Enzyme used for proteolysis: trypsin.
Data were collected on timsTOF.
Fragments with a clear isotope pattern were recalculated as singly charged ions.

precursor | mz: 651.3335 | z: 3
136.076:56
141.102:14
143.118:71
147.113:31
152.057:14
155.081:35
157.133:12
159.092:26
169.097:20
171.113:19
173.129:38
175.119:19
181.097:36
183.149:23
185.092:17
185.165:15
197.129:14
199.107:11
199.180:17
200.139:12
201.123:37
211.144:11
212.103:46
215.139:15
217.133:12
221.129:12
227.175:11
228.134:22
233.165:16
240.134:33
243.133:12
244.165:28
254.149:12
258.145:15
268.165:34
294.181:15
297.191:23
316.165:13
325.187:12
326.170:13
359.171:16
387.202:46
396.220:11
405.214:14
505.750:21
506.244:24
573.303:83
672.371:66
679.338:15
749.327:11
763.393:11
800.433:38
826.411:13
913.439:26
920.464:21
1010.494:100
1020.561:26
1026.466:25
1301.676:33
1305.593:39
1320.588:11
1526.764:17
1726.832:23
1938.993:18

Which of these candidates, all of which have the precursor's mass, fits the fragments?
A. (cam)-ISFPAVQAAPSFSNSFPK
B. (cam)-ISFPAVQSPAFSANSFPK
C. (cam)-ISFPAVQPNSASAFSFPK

Answer: A
Matches (b and y ions) = 13 for A, 8 for B and 8 for C.

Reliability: 90%
What each peak is:
ion	m/z
y9+	1010.494
b5+	573.303
a1+	143.118
b6+	672.371
b3-H2O+	387.202
b7+	800.433
int PAV	268.165
b2-H2O+	240.134
y1+	147.113
y2+	244.165
y8+	913.439
y9++	505.750
b1+	171.113
b2+	258.145
y6+	679.338
b3+	405.214
y7+	826.411
int FPA	316.165